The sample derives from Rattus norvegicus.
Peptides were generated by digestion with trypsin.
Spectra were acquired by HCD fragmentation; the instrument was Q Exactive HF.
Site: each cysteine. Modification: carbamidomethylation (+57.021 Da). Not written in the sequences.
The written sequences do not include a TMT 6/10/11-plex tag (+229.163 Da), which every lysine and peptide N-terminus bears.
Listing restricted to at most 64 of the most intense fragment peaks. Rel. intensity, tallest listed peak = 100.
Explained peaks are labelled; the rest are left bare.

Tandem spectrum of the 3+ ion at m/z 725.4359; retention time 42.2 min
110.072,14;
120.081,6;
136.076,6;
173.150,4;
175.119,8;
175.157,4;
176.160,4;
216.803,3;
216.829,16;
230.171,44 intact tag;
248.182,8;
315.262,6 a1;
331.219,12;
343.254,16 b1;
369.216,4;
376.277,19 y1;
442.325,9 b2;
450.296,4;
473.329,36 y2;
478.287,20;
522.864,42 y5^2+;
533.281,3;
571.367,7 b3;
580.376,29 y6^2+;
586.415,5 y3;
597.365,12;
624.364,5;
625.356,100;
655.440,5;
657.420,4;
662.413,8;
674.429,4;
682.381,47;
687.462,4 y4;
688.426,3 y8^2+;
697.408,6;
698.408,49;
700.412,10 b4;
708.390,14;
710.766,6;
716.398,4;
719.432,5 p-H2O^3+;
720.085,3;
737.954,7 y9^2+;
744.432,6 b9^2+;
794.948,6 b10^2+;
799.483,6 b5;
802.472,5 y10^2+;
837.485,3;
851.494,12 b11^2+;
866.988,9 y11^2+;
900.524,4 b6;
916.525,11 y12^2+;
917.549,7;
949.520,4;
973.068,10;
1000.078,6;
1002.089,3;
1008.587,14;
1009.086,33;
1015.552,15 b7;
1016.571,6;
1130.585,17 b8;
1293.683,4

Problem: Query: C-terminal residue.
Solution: Lysine (K).

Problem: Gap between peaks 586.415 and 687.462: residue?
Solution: Gap 101.047: threonine (T), residue mass 101.048.

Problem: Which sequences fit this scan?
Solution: LVEEVTDDKTLPK
Confidence in the match: almost certain
Lower-ranked matches: none

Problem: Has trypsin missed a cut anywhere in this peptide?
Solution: It contains 1, located after K9.

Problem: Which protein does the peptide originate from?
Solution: Guanosine-3',5'-bis(diphosphate) 3'-pyrophosphohydrolase MESH1 (Hddc3, A0A8I5ZQC5), residues 89 to 101; number of other genes with the same peptide: 1.

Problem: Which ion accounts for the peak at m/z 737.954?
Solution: m/z 737.954 is identified as y9^2+, representing the last 9 residues (VTDDKTLPK), charge 2+.